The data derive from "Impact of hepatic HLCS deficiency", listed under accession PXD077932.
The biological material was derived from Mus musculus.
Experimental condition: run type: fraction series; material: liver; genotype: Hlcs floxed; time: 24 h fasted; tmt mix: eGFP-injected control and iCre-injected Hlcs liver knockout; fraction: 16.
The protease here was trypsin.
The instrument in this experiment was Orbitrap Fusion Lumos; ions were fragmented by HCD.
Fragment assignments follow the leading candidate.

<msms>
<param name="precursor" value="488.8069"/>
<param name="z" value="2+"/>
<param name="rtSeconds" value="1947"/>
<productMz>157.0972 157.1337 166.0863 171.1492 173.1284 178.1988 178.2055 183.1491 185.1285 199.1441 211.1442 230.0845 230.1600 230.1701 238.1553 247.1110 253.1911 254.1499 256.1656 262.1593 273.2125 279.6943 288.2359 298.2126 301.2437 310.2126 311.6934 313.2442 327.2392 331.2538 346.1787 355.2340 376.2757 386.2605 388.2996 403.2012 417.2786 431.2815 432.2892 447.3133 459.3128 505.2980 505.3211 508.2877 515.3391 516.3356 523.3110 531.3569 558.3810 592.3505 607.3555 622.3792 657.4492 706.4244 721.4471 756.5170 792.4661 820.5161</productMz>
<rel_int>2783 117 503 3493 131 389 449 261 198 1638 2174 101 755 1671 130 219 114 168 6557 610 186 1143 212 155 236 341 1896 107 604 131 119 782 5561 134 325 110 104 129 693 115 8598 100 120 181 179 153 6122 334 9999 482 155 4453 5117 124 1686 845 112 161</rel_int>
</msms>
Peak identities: 376.2757 [y1 +K[TMT6plex]], 523.3110 [y2 +M[Oxidation]], 622.3792 [y3 +V], 721.4471 [y4 +V], 820.5161 [y5 +V], 157.0972 [b2 +GV], 256.1656 [b3 +V], 355.2340 [b4 +V], 459.3128 [y2-CH4SO], 505.2980 [y2-H2O], 558.3810 [y3-CH4SO], 657.4492 [y4-CH4SO], 756.5170 [y5-CH4SO], 238.1553 [b3-H2O], 327.2392 [a4], 298.2126 [internal-VVV], 346.1787 [internal-VVM[Oxidation]], 230.1701 [cleaved tag]
Candidate sequences:
1. GVVVVM[Oxidation]K[TMT6plex] - 99%
Elemental formula: C41[13C]4H82N9[15N]O11S
Monoisotopic mass: 975.5990 Da
Error: +0.3 ppm
Bonds covered: 5 of 6
Protein's organism: Mus musculus
Observed mass: 975.599 Da